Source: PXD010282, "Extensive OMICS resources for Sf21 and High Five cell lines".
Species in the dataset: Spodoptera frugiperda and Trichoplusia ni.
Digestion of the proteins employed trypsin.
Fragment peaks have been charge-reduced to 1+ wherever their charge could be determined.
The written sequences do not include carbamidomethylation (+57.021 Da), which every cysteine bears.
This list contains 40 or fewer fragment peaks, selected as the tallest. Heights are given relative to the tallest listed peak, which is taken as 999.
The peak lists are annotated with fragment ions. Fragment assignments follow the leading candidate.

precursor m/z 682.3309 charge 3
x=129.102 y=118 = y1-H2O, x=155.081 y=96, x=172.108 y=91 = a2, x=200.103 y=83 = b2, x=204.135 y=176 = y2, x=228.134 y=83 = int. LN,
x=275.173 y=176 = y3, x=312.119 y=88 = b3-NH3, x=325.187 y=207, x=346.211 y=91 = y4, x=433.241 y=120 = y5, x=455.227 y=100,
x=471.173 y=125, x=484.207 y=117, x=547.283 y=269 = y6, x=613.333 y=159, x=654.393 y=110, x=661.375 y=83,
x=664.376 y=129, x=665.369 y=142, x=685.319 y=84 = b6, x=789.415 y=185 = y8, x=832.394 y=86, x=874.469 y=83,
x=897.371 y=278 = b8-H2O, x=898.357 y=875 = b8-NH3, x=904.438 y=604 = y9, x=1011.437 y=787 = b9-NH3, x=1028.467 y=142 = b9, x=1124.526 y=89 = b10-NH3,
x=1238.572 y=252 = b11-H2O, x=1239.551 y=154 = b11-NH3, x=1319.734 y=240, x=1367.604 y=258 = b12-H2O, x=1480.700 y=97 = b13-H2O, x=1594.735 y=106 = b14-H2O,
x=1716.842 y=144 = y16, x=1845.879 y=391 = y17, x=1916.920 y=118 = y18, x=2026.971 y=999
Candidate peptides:
* QAEAERDDLLDELNSAAGK [firm]
PTMs: none; Elemental formula: C83H137N25O35; Precursor error: -0.0 ppm; Bond coverage: 12 of 18; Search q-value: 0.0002; Protein match: Myosin heavy chain, non-muscle isoform X1 (LOC113492215, A0A7E5VAS2); Neutral mass: 2043.971 Da; Residues the ladder does not order: A4-R6, D7-L9, E12-L13, G18-K19